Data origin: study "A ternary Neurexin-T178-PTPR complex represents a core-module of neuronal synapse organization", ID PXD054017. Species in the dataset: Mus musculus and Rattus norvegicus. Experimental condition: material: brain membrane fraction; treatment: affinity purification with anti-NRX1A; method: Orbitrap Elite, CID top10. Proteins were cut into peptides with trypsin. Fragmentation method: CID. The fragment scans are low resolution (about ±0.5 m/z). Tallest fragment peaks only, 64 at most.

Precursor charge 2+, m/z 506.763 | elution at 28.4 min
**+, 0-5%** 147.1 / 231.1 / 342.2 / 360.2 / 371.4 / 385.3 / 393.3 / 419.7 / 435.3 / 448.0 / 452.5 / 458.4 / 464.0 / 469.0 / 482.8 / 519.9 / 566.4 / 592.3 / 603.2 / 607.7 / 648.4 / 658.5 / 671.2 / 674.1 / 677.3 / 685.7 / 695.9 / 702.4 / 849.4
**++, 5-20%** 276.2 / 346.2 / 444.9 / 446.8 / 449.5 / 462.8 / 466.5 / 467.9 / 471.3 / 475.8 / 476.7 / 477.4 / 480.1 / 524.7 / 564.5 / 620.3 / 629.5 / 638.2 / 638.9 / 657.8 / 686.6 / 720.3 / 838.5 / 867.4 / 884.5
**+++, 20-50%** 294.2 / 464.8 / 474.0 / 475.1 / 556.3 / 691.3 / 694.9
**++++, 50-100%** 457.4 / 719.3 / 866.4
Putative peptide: ANRDYVFK
Estimated probability: 0.99
Alternative assignments: -
Modified residues: none | Formula: C46H69N13O13 | Theoretical neutral mass: 1011.5138 Da | Backbone bonds with an ion: 6 of 7 | Order not fixed by the main ion series: N2-R3
Peak identities:
| m/z | ion |
|---|---|
| 147.1 | y1 |
| 276.2 | y2-H2O |
| 294.2 | y2 |
| 342.2 | b3 |
| 393.3 | y3 |
| 457.4 | b4 |
| 458.4 | b4 M+1 |
| 471.3 | y7²⁺ |
| 556.3 | y4 |
| 592.3 | a5 |
| 603.2 | b5-NH3 |
| 620.3 | b5 |
| 671.2 | y5 |
| 691.3 | a6 |
| 702.4 | b6-NH3 |
| 719.3 | b6 |
| 720.3 | b6 M+1 |
| 849.4 | b7-NH3 |
| 866.4 | b7 |
| 867.4 | b7 M+1 |